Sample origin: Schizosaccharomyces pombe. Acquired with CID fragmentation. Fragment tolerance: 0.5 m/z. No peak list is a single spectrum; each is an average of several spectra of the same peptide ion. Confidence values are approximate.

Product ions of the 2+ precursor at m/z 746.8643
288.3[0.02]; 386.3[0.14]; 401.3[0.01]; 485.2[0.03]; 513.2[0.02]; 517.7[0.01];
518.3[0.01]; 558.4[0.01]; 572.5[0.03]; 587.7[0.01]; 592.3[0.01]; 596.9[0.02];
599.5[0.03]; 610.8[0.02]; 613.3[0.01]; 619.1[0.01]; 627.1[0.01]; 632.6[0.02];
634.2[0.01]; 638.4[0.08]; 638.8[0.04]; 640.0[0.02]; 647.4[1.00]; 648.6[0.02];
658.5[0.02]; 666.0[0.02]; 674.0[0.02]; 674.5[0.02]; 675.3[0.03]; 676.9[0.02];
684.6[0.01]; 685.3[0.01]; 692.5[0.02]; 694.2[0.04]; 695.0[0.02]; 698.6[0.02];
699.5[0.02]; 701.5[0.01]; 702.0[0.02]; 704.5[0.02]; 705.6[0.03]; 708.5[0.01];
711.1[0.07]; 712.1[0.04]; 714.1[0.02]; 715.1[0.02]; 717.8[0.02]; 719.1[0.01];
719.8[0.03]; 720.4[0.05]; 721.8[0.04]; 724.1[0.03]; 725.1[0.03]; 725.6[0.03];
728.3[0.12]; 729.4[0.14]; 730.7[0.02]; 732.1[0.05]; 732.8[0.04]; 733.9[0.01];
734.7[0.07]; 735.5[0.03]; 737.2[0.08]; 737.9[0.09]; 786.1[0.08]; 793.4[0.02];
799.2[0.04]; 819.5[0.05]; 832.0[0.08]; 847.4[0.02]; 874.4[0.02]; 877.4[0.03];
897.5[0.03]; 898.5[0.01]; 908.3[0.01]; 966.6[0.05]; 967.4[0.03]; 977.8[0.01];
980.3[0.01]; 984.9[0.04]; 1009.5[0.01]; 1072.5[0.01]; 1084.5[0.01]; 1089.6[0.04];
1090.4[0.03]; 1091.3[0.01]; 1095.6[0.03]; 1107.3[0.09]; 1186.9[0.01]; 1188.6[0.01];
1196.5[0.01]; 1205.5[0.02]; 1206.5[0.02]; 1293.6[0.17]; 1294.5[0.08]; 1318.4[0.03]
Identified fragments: y2 288.3; y5 572.5; y7 819.5; y8 966.6; y9 1095.6; y11 1293.6; y11^2 647.4; precursor-H2O^2 737.9; y8 M+1 967.4; y11 M+1 1294.5
Peptide: AQPTEFSC(cam)GNIIR 99%
PTMs: carbamidomethylation on C8 | Monoisotopic mass: 1491.7140 Da | Taxon: Schizosaccharomyces pombe | Residues whose order the peaks leave open: A1-Q2, P3-T4, S7-C8, G9-I11, I12-R13